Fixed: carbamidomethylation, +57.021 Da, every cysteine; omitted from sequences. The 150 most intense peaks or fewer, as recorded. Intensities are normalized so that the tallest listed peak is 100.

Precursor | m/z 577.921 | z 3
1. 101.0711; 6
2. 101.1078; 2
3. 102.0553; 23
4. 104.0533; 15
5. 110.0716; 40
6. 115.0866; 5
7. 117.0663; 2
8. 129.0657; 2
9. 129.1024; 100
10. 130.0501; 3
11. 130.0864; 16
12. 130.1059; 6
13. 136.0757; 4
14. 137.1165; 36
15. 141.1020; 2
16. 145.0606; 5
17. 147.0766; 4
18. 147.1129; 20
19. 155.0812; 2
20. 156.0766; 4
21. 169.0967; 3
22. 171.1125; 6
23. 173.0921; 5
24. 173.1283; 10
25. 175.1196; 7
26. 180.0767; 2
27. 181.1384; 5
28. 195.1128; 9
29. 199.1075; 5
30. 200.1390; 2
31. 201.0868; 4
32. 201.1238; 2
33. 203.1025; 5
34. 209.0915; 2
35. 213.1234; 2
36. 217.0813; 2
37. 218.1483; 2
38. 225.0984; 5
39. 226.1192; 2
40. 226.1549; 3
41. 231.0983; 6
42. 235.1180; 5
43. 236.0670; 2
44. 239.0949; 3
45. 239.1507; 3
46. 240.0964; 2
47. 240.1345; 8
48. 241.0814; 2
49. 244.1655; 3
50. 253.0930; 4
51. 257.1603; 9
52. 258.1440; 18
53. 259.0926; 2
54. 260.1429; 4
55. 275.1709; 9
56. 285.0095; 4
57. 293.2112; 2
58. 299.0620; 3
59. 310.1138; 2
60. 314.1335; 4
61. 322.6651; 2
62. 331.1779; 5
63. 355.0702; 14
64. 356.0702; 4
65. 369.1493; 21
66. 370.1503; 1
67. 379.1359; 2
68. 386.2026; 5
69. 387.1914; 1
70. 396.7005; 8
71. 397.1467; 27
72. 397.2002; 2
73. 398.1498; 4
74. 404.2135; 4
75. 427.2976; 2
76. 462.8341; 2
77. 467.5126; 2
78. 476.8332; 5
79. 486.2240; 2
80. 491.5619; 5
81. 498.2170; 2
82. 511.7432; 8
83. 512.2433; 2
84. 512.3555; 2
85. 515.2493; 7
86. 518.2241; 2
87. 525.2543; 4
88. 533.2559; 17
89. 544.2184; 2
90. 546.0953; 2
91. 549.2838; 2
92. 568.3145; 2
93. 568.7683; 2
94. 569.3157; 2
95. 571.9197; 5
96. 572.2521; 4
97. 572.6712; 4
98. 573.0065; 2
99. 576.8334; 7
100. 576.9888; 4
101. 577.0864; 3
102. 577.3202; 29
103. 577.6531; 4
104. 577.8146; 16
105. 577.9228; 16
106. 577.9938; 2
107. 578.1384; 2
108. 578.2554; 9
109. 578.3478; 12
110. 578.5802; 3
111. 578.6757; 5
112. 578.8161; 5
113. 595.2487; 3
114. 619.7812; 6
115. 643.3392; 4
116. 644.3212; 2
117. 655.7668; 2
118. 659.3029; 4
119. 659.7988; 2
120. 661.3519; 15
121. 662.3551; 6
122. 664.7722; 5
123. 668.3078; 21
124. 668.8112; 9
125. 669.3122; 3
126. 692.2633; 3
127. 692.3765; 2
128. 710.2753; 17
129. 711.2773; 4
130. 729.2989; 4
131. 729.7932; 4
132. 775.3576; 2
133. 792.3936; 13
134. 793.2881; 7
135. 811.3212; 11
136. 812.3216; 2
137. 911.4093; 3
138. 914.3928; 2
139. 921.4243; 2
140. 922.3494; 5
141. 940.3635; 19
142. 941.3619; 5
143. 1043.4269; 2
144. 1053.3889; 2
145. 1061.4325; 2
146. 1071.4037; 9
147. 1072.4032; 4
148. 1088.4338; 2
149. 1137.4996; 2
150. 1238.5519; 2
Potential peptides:
1) SGDHPTDTEMKEEQK	99%
Modified residues: none | Molecular formula: C69H110N20O30S | Intensity explained: 68% | Protein: Peptidyl-prolyl cis-trans isomerase FKBP4 (FKBP4, Q02790) | Residues: 431-445 | Taxon: Homo sapiens | Precursor neutral mass: 1730.741 Da
Ions assigned: 147.1129 = y1 +K | 275.1709 = y2 +Q | 404.2135 = y3 +E | 533.2559 = y4 +E | 661.3519 = y5 +K | 331.1779 = y5++ | 792.3936 = y6 +M | 396.7005 = y6++ | 921.4243 = y7 +E | 511.7432 = y8++ +T | 1137.4996 = y9 +D | 1238.5519 = y10 +T | 619.7812 = y10++ | 668.3078 = y11++ +P | 491.5619 = y12+++ +H | 145.0606 = b2 +SG | 397.1467 = b4 +DH | 595.2487 = b6 +PT | 710.2753 = b7 +D | 811.3212 = b8 +T | 940.3635 = b9 +E | 1071.4037 = b10 +M | 664.7722 = b12++ +KE | 729.2989 = b13++ +E | 129.1024 = y1-H2O | 130.0864 = y1-NH3 | 257.1603 = y2-H2O | 258.1440 = y2-NH3 | 386.2026 = y3-H2O | 387.1914 = y3-NH3 | 515.2493 = y4-H2O | 643.3392 = y5-H2O | 644.3212 = y5-NH3 | 322.6651 = y5-NH3++ | 775.3576 = y6-NH3 | 659.3029 = y11-H2O++ | 379.1359 = b4-H2O | 692.2633 = b7-H2O | 922.3494 = b9-H2O | 1053.3889 = b10-H2O | 655.7668 = b12-H2O++ | 117.0663 = a2 | 369.1493 = a4 | 571.9197 = precursor-H2O+++ | 577.9228 = precursor+++ | 171.1125 = PT-CO internal | 199.1075 = PT internal | 203.1025 = TE-CO internal | 217.0813 = TD internal | 225.0984 = DH-CO internal | 231.0983 = TE internal | 235.1180 = HP internal | 241.0814 = EE-H2O internal | 253.0930 = DH internal | 259.0926 = EE internal | 260.1429 = MK internal | 310.1138 = GDH internal | 314.1335 = PTD internal | 518.2241 = EMKE internal | 101.0711 = imm(Q) | 101.1078 = imm(K) | 102.0553 = imm(E) | 104.0533 = imm(M) | 110.0716 = imm(H) | 130.1059 = y1-H2O 13C | 370.1503 = a4 13C | 397.2002 = y6++ 13C | 398.1498 = b4 13C | 512.2433 = y8++ 13C | 572.2521 = precursor-H2O+++ 13C | 578.2554 = precursor+++ 13C | 659.7988 = y11-H2O++ 13C | 662.3551 = y5 13C | 668.8112 = y11++ 13C | 669.3122 = y11++ 13C2 | 711.2773 = b7 13C | 812.3216 = b8 13C | 941.3619 = b9 13C | 1072.4032 = b10 13C

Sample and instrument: Species sampled: Homo sapiens. The sample: material: cell lysate; method: SILAC, Q Exactive; silac pair: MCF-10A vs MCF-7. How were the ions fragmented? By HCD.